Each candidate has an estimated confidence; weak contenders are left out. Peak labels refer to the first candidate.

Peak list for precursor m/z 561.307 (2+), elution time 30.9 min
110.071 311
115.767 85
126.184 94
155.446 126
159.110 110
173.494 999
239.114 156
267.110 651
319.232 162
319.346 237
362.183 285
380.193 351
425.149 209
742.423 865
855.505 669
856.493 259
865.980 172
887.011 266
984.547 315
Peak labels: {"y7": 742.423, "y8": 855.505, "y9": 984.547, "b2": 267.110, "b3": 380.193, "b3-H2O": 362.183, "a2": 239.114, "Imm-H": 110.071}
Call: HELPPGSTKR, 0.85
Modified residues: none
Elemental formula: C48H80N16O15
Explained intensity: 57%
Source protein: Cellular tumor antigen p53 (TP53, P04637)
Residues: 297-306
Specificity: one end was not made by the enzyme
Residues whose order the peaks leave open: P4-R10

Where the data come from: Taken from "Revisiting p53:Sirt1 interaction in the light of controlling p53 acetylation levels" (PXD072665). The sample material stems from Homo sapiens. Sample conditions: material: recombinant acetylated p53 with Sirt1; genotype: p53 wild type (tetrameric), acetylated by p300; treatment: Sirt1 deacetylation with NAD+; time: 0 min after Sirt1 addition; extract: ArgC digest. Spectra were acquired by HCD fragmentation.